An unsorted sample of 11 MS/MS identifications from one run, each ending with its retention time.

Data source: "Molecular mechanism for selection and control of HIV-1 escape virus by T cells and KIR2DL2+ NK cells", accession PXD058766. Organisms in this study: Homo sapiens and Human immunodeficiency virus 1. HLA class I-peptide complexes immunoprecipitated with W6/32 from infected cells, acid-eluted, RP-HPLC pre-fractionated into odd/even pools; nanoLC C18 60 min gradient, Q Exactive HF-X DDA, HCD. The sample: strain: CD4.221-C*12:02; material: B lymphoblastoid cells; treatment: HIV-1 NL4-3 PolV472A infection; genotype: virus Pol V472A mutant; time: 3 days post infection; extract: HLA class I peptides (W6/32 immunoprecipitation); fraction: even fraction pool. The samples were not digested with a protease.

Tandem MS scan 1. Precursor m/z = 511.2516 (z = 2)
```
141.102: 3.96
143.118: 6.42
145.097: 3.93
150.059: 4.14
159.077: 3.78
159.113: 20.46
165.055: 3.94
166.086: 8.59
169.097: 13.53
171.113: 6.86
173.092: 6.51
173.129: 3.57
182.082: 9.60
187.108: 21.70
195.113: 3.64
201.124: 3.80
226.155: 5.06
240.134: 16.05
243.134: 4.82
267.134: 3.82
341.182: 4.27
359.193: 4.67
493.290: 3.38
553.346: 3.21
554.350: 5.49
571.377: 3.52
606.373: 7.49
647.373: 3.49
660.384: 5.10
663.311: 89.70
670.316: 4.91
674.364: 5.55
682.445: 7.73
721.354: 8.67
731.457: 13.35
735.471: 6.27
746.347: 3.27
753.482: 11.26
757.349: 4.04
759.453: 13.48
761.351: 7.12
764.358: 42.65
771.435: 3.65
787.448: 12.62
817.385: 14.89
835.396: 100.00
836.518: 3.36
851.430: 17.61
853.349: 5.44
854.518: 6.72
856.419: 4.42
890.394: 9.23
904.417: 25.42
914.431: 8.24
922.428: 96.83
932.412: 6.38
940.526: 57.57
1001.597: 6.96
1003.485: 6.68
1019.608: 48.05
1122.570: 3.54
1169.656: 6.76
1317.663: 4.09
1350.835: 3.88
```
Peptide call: VSATPREDF - 0.99
Fragment annotation:
166.086	y1
663.311	y5
764.358	y6
835.396	y7
922.428	y8
187.108	b2
359.193	b4
856.419	b8
746.347	y6-H2O
817.385	y7-H2O
904.417	y8-H2O
169.097	b2-H2O
240.134	b3-H2O
341.182	b4-H2O
159.113	a2
145.097	internal AT-CO
159.077	internal SA
173.092	internal AT
RT: 41.2 min

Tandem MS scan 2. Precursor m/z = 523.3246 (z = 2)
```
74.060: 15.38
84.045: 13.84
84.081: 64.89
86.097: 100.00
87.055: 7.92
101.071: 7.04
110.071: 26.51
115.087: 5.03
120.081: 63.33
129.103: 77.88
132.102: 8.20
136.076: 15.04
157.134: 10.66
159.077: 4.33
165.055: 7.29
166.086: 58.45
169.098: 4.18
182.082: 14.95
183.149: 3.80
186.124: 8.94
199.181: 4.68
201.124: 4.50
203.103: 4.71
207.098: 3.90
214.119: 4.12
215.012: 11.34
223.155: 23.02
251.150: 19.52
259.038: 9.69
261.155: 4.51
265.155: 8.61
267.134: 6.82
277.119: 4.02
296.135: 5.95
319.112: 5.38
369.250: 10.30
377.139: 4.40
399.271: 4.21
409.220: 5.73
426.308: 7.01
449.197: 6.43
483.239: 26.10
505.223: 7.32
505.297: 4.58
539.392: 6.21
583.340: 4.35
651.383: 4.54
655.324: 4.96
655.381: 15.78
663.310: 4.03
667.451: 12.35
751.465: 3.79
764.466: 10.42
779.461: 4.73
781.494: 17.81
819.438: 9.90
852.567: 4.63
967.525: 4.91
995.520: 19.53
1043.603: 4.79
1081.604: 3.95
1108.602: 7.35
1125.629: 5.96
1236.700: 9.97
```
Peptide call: LAKLIQNVF - 0.99
Fragment annotation:
166.086	y1
265.155	y2
426.308	b4
539.392	b5
667.451	b6
781.494	b7
764.466	b7-NH3
157.134	a2
84.045	Imm-Q-NH3
84.081	Imm-K-NH3
86.097	Imm-L/I
87.055	Imm-N
101.071	Imm-Q
120.081	Imm-F
RT: 63.9 min

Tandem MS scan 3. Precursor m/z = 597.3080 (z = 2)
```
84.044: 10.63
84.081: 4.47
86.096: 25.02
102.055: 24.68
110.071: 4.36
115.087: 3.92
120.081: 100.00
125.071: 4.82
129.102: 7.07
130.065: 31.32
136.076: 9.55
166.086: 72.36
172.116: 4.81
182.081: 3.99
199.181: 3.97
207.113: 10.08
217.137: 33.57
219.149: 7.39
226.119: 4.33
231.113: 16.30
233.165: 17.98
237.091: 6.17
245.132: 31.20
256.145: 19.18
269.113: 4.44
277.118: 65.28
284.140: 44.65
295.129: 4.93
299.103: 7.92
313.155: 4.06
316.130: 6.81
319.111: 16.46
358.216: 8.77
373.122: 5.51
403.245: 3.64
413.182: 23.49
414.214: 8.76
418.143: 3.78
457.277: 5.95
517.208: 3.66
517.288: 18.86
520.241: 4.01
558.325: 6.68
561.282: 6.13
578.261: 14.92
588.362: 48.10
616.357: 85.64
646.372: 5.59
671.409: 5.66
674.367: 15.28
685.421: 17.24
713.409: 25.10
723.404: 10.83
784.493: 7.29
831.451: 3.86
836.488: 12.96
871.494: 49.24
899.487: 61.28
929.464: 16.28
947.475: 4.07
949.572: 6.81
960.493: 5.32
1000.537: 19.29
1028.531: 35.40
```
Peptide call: FVRNVPWEF - 0.99
Fragment annotation:
166.086	y1
295.129	y2
578.261	y4
947.475	y7
403.245	b3
517.288	b4
616.357	b5
713.409	b6
899.487	b7
1028.531	b8
277.118	y2-H2O
929.464	y7-H2O
219.149	a2
588.362	a5
871.494	a7
1000.537	a8
256.145	internal PW-CO
284.140	internal PW
316.130	internal WE
413.182	internal PWE
84.044	Imm-E-H2O
102.055	Imm-E
120.081	Imm-F
RT: 68.5 min

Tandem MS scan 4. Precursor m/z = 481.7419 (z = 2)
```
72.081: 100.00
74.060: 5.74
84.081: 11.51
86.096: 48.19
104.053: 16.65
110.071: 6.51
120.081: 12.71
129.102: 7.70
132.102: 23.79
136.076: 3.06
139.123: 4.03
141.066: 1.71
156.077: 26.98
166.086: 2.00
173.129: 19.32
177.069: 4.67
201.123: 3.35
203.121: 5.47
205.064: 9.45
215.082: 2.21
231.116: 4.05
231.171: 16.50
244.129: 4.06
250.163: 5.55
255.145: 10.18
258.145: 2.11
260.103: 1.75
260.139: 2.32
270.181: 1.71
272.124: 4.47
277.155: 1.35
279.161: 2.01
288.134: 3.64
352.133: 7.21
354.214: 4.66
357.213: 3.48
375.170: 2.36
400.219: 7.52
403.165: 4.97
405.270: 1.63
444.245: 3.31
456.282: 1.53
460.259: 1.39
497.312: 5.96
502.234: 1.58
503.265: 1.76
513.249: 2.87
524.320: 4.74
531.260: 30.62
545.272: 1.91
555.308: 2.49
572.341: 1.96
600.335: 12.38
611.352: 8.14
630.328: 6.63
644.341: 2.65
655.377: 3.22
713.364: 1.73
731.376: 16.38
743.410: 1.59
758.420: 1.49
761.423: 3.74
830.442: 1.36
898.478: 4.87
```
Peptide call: M[Oxidation]GFSGIVVH - 0.99
Fragment annotation:
156.077	y1
255.145	y2
354.214	y3
524.320	y5
611.352	y6
758.420	y7
205.064	b2
352.133	b3
141.066	b2-CH4SO
288.134	b3-CH4SO
375.170	b4-CH4SO
545.272	b6-CH4SO
644.341	b7-CH4SO
743.410	b8-CH4SO
177.069	a2
258.145	internal SGI
270.181	internal GIV
357.213	internal SGIV
72.081	Imm-V
86.096	Imm-L/I
104.053	Imm-M
110.071	Imm-H
120.081	Imm-F
RT: 58.7 min

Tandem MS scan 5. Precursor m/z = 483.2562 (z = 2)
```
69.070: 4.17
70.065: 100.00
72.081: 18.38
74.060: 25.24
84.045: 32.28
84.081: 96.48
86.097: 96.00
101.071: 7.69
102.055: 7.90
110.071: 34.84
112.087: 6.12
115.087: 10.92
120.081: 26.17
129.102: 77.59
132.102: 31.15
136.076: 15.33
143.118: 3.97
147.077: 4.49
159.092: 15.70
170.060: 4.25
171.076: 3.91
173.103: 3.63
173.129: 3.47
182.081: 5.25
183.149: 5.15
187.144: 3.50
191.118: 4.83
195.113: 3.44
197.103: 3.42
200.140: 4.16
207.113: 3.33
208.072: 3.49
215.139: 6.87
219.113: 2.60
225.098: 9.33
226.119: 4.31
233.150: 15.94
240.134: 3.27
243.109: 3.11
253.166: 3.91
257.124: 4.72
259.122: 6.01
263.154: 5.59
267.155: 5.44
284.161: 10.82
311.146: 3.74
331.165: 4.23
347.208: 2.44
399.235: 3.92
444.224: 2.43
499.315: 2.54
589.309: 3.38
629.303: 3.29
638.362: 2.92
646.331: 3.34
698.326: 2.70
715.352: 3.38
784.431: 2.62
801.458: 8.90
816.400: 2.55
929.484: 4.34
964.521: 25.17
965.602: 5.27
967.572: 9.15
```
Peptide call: KAFNQGSTL - 0.99
Fragment annotation:
132.102	y1
233.150	y2
200.140	b2
347.208	b3
589.309	b5
646.331	b6
215.139	y2-H2O
444.224	b4-NH3
629.303	b6-NH3
715.352	b7-H2O
816.400	b8-H2O
74.060	Imm-T
84.045	Imm-Q-NH3
84.081	Imm-K-NH3
86.097	Imm-L/I
101.071	Imm-Q
120.081	Imm-F
RT: 37.6 min

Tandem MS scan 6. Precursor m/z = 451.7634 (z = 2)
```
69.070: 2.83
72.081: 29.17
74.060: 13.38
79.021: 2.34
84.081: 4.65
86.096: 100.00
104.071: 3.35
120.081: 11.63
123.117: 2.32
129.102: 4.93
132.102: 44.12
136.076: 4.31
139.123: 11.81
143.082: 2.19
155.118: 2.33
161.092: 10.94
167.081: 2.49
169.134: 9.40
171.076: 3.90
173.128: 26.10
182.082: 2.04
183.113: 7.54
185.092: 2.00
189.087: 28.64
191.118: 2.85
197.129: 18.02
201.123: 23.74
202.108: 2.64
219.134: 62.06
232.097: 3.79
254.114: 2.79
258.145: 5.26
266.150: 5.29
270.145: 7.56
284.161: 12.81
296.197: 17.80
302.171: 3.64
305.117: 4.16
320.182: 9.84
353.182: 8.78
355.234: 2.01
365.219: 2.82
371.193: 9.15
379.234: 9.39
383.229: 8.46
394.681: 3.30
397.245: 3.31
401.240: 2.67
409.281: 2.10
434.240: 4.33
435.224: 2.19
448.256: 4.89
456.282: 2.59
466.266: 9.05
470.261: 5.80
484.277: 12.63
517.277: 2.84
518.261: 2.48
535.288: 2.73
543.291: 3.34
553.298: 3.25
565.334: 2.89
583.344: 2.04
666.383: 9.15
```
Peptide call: ISSPVVTSL - 0.90; or EAGLLVTSI - 0.05
More than one sequence is compatible with the scan.
Fragment annotation, taking the likeliest candidate:
132.102	y1
219.134	y2
320.182	y3
201.123	b2
484.277	b5
583.344	b6
302.171	y3-H2O
401.240	y4-H2O
183.113	b2-H2O
270.145	b3-H2O
466.266	b5-H2O
565.334	b6-H2O
666.383	b7-H2O
173.128	a2
456.282	a5
161.092	internal TS-CO
167.081	internal SP-H2O
169.134	internal PV-CO
171.076	internal TS-H2O
185.092	internal SP
189.087	internal TS
197.129	internal PV
266.150	internal SPV-H2O
284.161	internal SPV
296.197	internal PVV
371.193	internal SSPV
383.229	internal SPVV
397.245	internal PVVT
72.081	Imm-V
74.060	Imm-T
86.096	Imm-L/I
RT: 64.2 min

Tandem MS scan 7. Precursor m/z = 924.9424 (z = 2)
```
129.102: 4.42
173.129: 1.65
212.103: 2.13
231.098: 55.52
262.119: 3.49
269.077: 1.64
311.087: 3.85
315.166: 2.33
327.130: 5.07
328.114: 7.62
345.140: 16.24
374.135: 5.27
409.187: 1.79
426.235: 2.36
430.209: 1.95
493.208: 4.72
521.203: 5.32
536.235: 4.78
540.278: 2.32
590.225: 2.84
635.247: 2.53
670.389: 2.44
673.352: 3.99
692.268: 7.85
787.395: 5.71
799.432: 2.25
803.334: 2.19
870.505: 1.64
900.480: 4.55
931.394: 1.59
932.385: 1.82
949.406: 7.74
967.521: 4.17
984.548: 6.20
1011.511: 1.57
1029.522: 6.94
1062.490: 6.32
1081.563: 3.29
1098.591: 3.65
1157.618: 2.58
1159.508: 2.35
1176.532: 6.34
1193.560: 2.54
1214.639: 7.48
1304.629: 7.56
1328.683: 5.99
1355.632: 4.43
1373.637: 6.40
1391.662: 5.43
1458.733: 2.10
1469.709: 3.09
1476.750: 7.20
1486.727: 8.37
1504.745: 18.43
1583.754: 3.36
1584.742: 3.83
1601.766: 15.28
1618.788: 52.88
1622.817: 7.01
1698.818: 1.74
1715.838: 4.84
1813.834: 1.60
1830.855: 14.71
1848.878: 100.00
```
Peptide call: [Gln->pyro-Glu]-QDFFNGKELNKSINPD - 0.99
Fragment annotation:
231.098	y2
345.140	y3
673.352	y6
787.395	y7
900.480	y8
1029.522	y9
1157.618	y10
1214.639	y11
1328.683	y12
1622.817	y14
374.135	b3
521.203	b4
635.247	b5
692.268	b6
949.406	b8
1062.490	b9
1176.532	b10
1304.629	b11
1391.662	b12
1504.745	b13
1618.788	b14
1715.838	b15
327.130	y3-H2O
328.114	y3-NH3
1011.511	y9-H2O
1458.733	y13-NH3
803.334	b7-NH3
931.394	b8-H2O
932.385	b8-NH3
1159.508	b10-NH3
1373.637	b12-H2O
1486.727	b13-H2O
1601.766	b14-NH3
1698.818	b15-NH3
493.208	a4
1476.750	a13
1848.878	precursor
212.103	internal NP
262.119	internal FN
315.166	internal GKE
409.187	internal FFN
RT: 64.2 min

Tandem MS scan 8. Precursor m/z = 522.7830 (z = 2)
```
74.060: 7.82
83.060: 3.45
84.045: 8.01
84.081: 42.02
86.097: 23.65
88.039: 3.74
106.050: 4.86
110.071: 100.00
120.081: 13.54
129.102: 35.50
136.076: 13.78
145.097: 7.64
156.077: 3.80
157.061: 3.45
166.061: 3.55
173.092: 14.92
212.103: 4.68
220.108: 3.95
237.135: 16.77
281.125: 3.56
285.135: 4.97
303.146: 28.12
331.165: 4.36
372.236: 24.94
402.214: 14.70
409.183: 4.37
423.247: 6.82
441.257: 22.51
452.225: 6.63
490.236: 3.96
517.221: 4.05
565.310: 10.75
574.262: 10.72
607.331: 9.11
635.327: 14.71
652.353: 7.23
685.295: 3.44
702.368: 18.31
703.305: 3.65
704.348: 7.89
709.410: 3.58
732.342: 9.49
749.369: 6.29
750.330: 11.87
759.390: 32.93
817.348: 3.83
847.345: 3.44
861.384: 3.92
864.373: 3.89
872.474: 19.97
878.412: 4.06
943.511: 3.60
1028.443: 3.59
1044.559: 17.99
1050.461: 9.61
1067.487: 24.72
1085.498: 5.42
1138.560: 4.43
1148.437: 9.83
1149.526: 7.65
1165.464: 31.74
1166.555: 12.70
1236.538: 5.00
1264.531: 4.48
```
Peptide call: TAIGHINRY - 0.99
Fragment annotation:
452.225	y3
565.310	y4
702.368	y5
759.390	y6
872.474	y7
943.511	y8
173.092	b2
74.060	a1
145.097	a2
1044.559	precursor
86.097	Imm-L/I
110.071	Imm-H
136.076	Imm-Y
RT: 34.9 min

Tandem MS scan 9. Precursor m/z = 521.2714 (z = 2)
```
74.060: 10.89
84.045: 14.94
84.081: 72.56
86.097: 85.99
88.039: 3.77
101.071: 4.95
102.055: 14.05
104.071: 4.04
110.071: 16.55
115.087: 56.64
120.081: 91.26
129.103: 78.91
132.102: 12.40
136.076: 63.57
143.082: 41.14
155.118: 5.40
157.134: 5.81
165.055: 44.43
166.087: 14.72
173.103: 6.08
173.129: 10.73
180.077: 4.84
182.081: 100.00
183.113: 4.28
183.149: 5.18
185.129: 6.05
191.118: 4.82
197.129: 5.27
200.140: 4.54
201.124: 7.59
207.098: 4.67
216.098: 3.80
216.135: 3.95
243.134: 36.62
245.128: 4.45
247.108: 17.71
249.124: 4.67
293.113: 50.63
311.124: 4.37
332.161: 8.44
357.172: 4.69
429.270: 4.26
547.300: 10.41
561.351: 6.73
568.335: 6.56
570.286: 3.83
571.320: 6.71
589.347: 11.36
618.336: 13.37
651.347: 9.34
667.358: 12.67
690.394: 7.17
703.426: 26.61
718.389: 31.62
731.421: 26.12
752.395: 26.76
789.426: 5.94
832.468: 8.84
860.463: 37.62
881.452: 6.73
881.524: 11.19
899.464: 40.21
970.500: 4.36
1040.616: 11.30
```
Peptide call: AAFTRALEY - 0.99
Fragment annotation:
182.081	y1
311.124	y2
651.347	y5
752.395	y6
899.464	y7
970.500	y8
143.082	b2
547.300	b5
618.336	b6
731.421	b7
860.463	b8
293.113	y2-H2O
881.452	y7-H2O
115.087	a2
703.426	a7
832.468	a8
157.134	internal AL-CO
185.129	internal AL
243.134	internal LE
249.124	internal FT
74.060	Imm-T
84.045	Imm-E-H2O
86.097	Imm-L/I
102.055	Imm-E
120.081	Imm-F
136.076	Imm-Y
RT: 52.9 min

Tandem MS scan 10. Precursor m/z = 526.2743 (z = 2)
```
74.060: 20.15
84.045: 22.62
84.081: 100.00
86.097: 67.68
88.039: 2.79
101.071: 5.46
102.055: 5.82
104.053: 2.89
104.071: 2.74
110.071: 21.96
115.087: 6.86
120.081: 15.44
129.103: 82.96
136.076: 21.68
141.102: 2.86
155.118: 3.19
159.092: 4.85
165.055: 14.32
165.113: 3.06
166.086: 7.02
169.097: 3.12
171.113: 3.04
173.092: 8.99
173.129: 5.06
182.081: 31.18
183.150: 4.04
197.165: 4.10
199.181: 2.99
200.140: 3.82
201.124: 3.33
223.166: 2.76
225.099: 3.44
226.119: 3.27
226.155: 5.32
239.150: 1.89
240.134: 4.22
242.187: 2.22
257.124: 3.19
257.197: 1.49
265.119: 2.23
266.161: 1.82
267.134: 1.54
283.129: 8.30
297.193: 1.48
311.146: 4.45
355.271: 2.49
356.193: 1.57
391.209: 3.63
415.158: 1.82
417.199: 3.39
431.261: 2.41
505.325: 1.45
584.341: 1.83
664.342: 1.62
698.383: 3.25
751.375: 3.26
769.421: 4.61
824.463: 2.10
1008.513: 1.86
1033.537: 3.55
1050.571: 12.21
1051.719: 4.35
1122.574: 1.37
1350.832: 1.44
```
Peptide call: KIINDNATY - 0.99
Fragment annotation:
182.081	y1
283.129	y2
242.187	b2
355.271	b3
584.341	b5
698.383	b6
769.421	b7
265.119	y2-H2O
226.155	b4-H2O^2+
415.158	internal NDNA
74.060	Imm-T
84.081	Imm-K-NH3
86.097	Imm-L/I
88.039	Imm-D
136.076	Imm-Y
RT: 40.4 min

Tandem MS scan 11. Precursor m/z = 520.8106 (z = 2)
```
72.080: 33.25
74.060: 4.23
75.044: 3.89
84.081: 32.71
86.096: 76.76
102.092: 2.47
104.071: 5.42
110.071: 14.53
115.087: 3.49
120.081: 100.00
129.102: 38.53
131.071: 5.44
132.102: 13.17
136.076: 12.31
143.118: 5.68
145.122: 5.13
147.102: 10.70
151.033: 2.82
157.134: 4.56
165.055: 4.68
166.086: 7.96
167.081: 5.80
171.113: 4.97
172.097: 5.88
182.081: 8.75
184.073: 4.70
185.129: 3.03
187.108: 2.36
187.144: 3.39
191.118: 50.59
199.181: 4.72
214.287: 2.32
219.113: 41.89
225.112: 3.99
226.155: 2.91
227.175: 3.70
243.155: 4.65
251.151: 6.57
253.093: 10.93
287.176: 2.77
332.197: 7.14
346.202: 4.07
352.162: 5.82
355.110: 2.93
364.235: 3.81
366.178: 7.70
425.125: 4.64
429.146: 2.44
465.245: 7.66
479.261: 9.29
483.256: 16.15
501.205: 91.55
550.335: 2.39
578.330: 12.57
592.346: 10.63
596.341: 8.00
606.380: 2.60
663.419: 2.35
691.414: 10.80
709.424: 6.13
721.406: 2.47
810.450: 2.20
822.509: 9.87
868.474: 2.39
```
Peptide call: FAILIHDVL - 0.99
Fragment annotation:
132.102	y1
346.202	y3
483.256	y4
596.341	y5
709.424	y6
822.509	y7
219.113	b2
332.197	b3
810.450	b7
465.245	y4-H2O
578.330	y5-H2O
691.414	y6-H2O
191.118	a2
157.134	internal AI-CO
185.129	internal AI
199.181	internal IL-CO
227.175	internal IL
251.151	internal IH
253.093	internal HD
352.162	internal HDV
364.235	internal LIH
366.178	internal IHD
479.261	internal LIHD
72.080	Imm-V
86.096	Imm-L/I
110.071	Imm-H
120.081	Imm-F
RT: 74.5 min